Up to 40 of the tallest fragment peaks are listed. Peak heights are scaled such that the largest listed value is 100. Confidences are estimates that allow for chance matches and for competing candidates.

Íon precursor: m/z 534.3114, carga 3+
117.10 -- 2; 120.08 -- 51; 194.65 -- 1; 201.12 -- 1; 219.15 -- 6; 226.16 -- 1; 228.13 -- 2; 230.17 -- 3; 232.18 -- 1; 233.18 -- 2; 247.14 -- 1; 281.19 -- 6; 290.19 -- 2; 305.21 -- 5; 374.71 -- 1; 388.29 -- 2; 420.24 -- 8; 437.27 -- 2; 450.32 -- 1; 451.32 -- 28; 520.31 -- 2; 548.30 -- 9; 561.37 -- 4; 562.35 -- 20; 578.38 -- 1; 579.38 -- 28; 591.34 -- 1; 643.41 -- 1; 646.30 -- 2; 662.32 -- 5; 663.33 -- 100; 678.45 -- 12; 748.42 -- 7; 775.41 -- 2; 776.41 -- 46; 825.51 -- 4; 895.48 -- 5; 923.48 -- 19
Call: [TMTpro]-DQDIFVQK[TMTpro] 0.99
Theoretical neutral mass: 1599.9118 Da
Precursor mass error: +0.4 ppm
Intensity explained: 92%
Bonds covered: 7 of 7
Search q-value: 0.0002
Source protein: Biliverdin reductase A (Blvra, P46844)
Position in protein: 253-260
Species: Rattus norvegicus
Observed mass: 1599.912 Da
Explained peaks: immonium F 120.08, int FV-CO 219.15, y1 2+ 226.16, int VQ 228.13, int FV 247.14, y2 2+ 290.19, whole tag 305.21, b1 420.24, y1 451.32, a2 520.31, b2 548.30, y2-H2O 561.37, y2-NH3 562.35, y2 579.38, y7 2+ 591.34, b3-NH3 646.30, b3 663.33, y3 678.45, a4 748.42, b4 776.41, y4 825.51, a5 895.48, b5 923.48

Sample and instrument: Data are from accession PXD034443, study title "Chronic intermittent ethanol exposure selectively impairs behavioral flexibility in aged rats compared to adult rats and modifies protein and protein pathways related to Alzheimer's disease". Organism: Rattus norvegicus. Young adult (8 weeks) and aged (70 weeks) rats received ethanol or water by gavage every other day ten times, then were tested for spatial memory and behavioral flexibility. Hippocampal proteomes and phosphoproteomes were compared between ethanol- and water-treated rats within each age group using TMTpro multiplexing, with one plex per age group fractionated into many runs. Recorded for this sample: material: hippocampus; time: aged (70 weeks old at start); tmt mix: ethanol gavage and water gavage rats; fraction: 23. Protein cleavage by trypsin. The spectra were recorded on Q Exactive HF.